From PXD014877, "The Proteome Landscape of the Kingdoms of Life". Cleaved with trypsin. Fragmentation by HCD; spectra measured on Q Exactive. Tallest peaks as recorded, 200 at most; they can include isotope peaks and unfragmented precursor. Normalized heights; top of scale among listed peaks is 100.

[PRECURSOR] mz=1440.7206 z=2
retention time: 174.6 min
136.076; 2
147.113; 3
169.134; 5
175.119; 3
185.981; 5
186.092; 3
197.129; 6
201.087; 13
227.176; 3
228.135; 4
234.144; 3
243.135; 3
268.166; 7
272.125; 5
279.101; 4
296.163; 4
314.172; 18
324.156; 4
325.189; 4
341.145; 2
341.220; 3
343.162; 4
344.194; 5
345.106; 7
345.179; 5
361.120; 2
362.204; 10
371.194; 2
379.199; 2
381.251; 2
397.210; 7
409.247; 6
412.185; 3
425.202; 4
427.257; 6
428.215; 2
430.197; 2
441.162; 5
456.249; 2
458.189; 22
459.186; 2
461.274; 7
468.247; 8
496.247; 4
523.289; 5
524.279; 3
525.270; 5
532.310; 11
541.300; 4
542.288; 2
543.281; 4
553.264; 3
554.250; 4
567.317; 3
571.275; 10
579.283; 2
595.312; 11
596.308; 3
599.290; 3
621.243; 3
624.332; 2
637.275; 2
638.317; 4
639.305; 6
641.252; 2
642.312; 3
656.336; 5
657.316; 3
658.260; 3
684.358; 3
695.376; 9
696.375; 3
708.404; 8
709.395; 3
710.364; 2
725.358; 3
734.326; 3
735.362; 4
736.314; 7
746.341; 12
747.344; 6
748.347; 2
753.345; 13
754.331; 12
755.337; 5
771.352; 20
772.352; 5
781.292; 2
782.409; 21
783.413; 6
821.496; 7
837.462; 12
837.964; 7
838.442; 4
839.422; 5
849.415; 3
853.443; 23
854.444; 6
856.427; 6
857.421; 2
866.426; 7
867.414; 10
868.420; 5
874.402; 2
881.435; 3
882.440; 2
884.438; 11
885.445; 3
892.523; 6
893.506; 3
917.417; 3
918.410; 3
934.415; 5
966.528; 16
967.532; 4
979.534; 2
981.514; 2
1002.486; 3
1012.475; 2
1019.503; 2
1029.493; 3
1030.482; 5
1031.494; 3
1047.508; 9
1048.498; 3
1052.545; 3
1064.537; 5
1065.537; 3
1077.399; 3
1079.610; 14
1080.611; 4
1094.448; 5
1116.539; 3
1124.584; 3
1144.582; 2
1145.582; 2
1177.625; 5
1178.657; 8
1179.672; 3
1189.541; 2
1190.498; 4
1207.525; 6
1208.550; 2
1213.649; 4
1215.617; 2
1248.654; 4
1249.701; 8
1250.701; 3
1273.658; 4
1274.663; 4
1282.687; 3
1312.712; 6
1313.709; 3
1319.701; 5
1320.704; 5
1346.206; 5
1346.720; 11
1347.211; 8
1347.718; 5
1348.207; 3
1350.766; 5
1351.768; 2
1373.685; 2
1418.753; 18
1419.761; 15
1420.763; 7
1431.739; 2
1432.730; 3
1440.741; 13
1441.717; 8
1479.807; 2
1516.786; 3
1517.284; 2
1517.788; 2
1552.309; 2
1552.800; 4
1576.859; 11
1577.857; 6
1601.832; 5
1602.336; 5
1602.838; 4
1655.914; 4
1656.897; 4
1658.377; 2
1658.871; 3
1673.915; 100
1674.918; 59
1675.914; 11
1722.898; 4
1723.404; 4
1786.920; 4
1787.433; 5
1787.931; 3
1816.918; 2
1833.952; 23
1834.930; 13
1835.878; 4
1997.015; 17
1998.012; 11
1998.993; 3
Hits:
  EAILNDDIYC(cam)PPETAVLLASYAVQSK, probability 0.99
Mods: carbamidomethylation on C10; Molecular formula: C128H202N30O43S; Cleavages seen: 23 of 25; Observed mass: 2879.427 Da
Assigned peaks: 147.113 (y1 +K), 234.144 (y2 +S), 362.204 (y3 +Q), 461.274 (y4 +V), 532.310 (y5 +A), 695.376 (y6 +Y), 782.409 (y7 +S), 853.443 (y8 +A), 966.528 (y9 +L), 1079.610 (y10 +L), 1249.701 (y12 +AV), 1350.766 (y13 +T), 1479.807 (y14 +E), 1576.859 (y15 +P), 1673.915 (y16 +P), 837.462 (y16²⁺), 1833.952 (y17 +C(cam)), 1997.015 (y18 +Y), 201.087 (b2 +EA), 314.172 (b3 +I), 427.257 (b4 +L), 541.300 (b5 +N), 656.336 (b6 +D), 771.352 (b7 +D), 884.438 (b8 +I), 1047.508 (b9 +Y), 1207.525 (b10 +C(cam)), 344.194 (y3-H2O), 345.179 (y3-NH3), 1655.914 (y16-H2O), 1656.897 (y16-NH3), 1816.918 (y17-NH3), 296.163 (b3-H2O), 409.247 (b4-H2O), 523.289 (b5-H2O), 524.279 (b5-NH3), 638.317 (b6-H2O), 639.305 (b6-NH3), 753.345 (b7-H2O), 754.331 (b7-NH3), 866.426 (b8-H2O), 867.414 (b8-NH3), 1029.493 (b9-H2O), 1030.482 (b9-NH3), 1190.498 (b10-NH3), 1019.503 (a9), 227.176 (internal IL), 228.135 (internal LN), 324.156 (internal PPE), 341.220 (internal ILN), 343.162 (internal LND), 345.106 (internal NDD), 425.202 (internal PPET), 456.249 (internal ILND), 458.189 (internal LNDD), 595.312 (internal PPETAV), 136.076 (Imm-Y), 696.375 (y6+i), 755.337 (b7-NH3+i), 772.352 (b7+i), 783.413 (y7+i), 837.964 (y16²⁺+i), 854.444 (y8+i), 868.420 (b8-NH3+i), 885.445 (b8+i), 967.532 (y9+i), 1031.494 (b9-NH3+i), 1080.611 (y10+i), 1250.701 (y12+i), 1351.768 (y13+i), 1577.857 (y15+i), 1674.918 (y16+i), 1675.914 (y16+2i), 1998.012 (y18+i)